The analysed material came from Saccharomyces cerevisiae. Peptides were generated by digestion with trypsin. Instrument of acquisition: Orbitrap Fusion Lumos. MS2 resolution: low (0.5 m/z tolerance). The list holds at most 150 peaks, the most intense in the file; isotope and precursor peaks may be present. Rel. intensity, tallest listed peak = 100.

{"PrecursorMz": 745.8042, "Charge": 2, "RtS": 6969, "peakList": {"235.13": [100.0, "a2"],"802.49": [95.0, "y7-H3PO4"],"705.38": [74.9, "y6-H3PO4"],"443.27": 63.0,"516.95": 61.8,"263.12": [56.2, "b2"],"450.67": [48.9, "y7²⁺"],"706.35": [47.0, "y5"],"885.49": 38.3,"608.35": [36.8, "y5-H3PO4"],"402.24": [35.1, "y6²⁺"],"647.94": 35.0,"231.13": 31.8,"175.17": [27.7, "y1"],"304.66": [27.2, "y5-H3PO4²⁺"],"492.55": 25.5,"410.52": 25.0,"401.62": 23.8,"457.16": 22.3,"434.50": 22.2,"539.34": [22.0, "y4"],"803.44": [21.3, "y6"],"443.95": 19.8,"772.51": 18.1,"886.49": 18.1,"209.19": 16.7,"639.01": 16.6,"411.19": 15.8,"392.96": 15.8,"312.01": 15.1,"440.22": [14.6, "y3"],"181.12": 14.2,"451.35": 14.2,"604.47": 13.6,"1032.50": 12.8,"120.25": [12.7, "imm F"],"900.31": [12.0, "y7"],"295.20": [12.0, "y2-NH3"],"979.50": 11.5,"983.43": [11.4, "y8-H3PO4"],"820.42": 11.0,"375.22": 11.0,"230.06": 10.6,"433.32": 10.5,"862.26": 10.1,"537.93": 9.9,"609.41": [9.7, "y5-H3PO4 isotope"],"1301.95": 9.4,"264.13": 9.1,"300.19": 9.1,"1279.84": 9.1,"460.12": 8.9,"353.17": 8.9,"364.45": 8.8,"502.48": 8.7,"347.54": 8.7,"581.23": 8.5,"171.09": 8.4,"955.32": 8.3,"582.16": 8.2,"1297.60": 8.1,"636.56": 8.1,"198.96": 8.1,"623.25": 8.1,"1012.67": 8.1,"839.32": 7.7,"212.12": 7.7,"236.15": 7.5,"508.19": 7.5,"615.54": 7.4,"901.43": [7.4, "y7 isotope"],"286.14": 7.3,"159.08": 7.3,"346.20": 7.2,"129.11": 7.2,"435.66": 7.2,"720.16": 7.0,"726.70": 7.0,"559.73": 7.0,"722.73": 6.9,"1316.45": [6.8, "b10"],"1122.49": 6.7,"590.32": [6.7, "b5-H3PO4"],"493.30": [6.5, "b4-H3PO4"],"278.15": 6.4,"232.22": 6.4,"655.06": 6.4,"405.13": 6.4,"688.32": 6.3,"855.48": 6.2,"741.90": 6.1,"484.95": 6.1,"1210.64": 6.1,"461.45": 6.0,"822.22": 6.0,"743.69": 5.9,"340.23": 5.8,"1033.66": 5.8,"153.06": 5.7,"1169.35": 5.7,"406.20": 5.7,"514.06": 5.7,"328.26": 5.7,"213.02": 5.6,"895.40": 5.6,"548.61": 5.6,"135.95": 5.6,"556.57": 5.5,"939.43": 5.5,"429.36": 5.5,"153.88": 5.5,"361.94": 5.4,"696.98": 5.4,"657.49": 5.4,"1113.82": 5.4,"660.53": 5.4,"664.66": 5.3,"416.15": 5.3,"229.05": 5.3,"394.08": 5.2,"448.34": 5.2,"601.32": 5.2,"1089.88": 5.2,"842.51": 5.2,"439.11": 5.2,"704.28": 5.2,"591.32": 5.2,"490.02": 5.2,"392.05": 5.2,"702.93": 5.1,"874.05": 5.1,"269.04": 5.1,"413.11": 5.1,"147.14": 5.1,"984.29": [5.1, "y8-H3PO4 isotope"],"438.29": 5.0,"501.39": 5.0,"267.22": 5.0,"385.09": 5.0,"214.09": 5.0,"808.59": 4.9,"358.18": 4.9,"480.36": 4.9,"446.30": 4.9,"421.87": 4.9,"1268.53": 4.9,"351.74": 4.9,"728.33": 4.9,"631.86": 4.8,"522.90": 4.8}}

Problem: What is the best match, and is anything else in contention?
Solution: {"DFFT[+79.9663]PPS[+79.9663]VQHR": "99%"}

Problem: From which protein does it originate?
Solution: Serine/threonine-protein kinase KSP1 (KSP1, P38691), residues 523 to 533.

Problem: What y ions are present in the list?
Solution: y1, y3, y4, y5, y6 and y7.

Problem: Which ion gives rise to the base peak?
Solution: It is a2 at m/z 235.13: the first 2 residues (DF), charge 1+, minus CO.